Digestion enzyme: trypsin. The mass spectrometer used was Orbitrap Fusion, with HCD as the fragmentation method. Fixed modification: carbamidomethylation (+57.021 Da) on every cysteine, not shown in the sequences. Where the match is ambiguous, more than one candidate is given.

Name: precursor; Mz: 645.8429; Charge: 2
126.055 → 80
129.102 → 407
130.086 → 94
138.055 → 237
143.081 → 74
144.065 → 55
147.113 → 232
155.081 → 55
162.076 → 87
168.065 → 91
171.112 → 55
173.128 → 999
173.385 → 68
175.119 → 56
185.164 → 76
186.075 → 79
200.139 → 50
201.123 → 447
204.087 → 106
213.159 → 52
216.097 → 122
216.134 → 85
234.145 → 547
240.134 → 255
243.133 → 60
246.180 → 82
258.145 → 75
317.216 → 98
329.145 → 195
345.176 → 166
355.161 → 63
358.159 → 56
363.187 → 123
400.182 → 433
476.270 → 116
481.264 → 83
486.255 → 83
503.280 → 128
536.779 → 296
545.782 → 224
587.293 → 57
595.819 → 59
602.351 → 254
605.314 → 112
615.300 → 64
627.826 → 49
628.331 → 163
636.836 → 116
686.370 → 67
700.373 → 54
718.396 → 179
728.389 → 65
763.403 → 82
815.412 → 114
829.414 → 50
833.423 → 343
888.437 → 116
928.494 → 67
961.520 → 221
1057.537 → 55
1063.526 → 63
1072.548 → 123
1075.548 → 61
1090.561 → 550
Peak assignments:
147.113  y_1 +K
234.145  y_2 +S
363.187  y_3 +E
476.270  y_4 +I
605.314  y_5 +E
718.396  y_6 +I
833.423  y_7 +D
961.520  y_8 +K
481.264  y_8(2+)
1090.561  y_9 +E
545.782  y_9(2+)
201.123  b_2 +TV
686.370  b_6
815.412  b_7 +E
928.494  b_8 +I
1057.537  b_9 +E
129.102  y_1-H2O
130.086  y_1-NH3
216.134  y_2-H2O
345.176  y_3-H2O
1072.548  y_9-H2O
536.779  y_9-H2O(2+)
173.128  a_2
636.836  parent-H2O(2+)
240.134  internal-EK-H2O
243.133  internal-IE
258.145  internal-EK
358.159  internal-DIE
486.255  internal-EKDI
Peptide matches: {"TVEKDIEIESK": "99%"}
Modified residues: none; Molecular formula: C55H95N13O22; Cleavages seen: 9 of 10; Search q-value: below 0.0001; Precursor neutral mass: 1289.671 Da; Order not fixed by the main ion series: T1-V2